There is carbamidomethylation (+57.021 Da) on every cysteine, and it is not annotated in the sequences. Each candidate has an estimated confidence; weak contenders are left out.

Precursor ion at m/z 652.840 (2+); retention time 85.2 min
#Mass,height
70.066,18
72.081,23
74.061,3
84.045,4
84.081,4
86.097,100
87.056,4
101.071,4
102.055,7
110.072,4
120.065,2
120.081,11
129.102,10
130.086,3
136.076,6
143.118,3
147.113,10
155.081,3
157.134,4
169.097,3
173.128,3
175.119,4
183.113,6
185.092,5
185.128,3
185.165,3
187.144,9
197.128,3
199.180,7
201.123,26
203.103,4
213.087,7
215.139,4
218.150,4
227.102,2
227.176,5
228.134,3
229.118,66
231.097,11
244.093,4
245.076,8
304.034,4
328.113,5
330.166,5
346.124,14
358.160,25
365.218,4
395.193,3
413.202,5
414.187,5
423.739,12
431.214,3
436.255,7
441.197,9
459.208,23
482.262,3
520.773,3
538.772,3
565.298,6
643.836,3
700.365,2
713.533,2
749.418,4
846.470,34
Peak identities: 147.113 y1, 218.150 y2, 365.218 y3, 436.255 y4, 565.298 y5, 749.418 y7, 846.470 y8, 423.739 y8^2+, 229.118 b2, 358.160 b3, 459.208 b4, 129.102 y1-H2O, 130.086 y1-NH3, 441.197 b4-H2O, 201.123 a2, 330.166 a3, 431.214 a4, 643.836 prec-H2O^2+, 157.134 int AL-CO, 169.097 int PA, 185.128 int AL, 203.103 int ET-CO, 213.087 int ET-H2O, 231.097 int ET, 245.076 int DE, 328.113 int DET-H2O, 346.124 int DET, 482.262 int PALEA, 70.066 immonium P, 74.061 immonium T, 84.045 immonium E-H2O, 84.081 immonium K-NH3, 86.097 immonium L/I, 102.055 immonium E, 120.081 immonium F
Best hit: LDETPALEAFAK
Confidence: high, 99%
Also possible: -
Modifications: none; Molecular formula: C59H93N13O20; Calculated mass: 1303.6660 Da; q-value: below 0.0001; Protein match: Isocitrate dehydrogenase [NADP] (CNAG_03920, J9VP27); Residues the ladder does not order: L1-D2, A6-L7

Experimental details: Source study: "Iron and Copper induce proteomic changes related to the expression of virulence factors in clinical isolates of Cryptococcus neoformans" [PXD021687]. The origin of the sample is Cryptococcus neoformans VNI. The sample: strain: clinical isolate 2807 (VNI); material: cytoplasmic protein extract of yeast cells; medium: minimal medium. The protein sample was treated with trypsin for digestion. Mass spectrometer: Q Exactive HF.